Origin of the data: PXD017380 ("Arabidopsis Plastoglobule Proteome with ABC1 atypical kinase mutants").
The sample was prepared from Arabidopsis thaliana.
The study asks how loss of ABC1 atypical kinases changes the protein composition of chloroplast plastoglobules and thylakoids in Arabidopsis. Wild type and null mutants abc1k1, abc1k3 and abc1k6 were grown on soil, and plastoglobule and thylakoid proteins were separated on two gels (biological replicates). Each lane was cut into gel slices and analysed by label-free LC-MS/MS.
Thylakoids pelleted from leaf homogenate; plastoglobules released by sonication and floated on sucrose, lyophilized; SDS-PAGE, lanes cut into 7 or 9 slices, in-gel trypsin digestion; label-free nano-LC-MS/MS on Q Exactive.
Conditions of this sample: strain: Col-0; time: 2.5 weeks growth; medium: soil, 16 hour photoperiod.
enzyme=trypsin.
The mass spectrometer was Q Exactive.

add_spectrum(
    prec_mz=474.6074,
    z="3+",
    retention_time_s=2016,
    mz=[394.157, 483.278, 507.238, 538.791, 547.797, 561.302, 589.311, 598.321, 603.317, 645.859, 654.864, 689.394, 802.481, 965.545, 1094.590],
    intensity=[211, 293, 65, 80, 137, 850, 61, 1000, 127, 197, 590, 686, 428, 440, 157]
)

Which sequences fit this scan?
1) ILTEYLKGIESR (confidence 99%)

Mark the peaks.
561.302 = y5 | 689.394 = y6 | 802.481 = y7 | 965.545 = y8 | 483.278 = y8 2+ | 1094.590 = y9 | 547.797 = y9 2+ | 598.321 = y10 2+ | 654.864 = y11 2+ | 538.791 = y9-H2O 2+ | 589.311 = y10-H2O 2+ | 645.859 = y11-H2O 2+

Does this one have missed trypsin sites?
missed=1; after K7.

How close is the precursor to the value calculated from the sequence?
Taking 474.6048 as the calculated m/z, the error equals +5.5 ppm.

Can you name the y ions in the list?
y5, y6, y7, y8, y9, y10 and y11.